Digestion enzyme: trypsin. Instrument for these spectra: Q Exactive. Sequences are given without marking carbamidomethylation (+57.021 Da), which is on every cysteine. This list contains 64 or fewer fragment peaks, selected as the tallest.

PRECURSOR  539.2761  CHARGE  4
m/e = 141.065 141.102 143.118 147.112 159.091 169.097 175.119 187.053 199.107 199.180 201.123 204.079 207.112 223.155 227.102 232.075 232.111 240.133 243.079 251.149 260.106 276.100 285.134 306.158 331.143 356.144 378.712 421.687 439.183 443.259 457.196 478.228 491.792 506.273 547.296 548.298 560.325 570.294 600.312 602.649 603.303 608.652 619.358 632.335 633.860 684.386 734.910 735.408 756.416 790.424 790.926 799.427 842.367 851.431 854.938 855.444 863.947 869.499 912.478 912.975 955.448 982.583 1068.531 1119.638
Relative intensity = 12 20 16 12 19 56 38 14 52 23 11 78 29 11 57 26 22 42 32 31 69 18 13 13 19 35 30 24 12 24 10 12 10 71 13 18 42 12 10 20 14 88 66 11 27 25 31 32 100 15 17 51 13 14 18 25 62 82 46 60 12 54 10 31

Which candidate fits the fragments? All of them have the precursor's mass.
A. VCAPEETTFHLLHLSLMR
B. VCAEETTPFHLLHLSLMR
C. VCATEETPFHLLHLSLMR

Answer: A (VCAPEETTFHLLHLSLMR). Matched ions (b and y): 21 for A, 17 for B and 17 for C.

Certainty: firm
Ion assignments: 175.119 [y1] | 306.158 [y2] | 506.273 [y4] | 619.358 [y5] | 756.416 [y6] | 378.712 [y6++] | 869.499 [y7] | 982.583 [y8] | 491.792 [y8++] | 1119.638 [y9] | 560.325 [y9++] | 633.860 [y10++] | 684.386 [y11++] | 734.910 [y12++] | 799.427 [y13++] | 863.947 [y14++] | 912.478 [y15++] | 608.652 [y15+++] | 632.335 [y16+++] | 260.106 [b2] | 331.143 [b3] | 790.424 [y13-H2O++] | 854.938 [y14-H2O++] | 232.111 [a2] | 141.102 [internal AP-CO] | 169.097 [internal AP] | 199.107 [internal PE-CO] | 201.123 [internal LS] | 204.079 [internal CA-CO] | 223.155 [internal HL-CO] | 227.102 [internal PE] | 232.075 [internal CA] | 251.149 [internal HL] | 285.134 [internal FH] | 356.144 [internal PEE] | 735.408 [y12++ isotope] | 790.926 [y13-H2O++ isotope] | 855.444 [y14-H2O++ isotope] | 912.975 [y15++ isotope]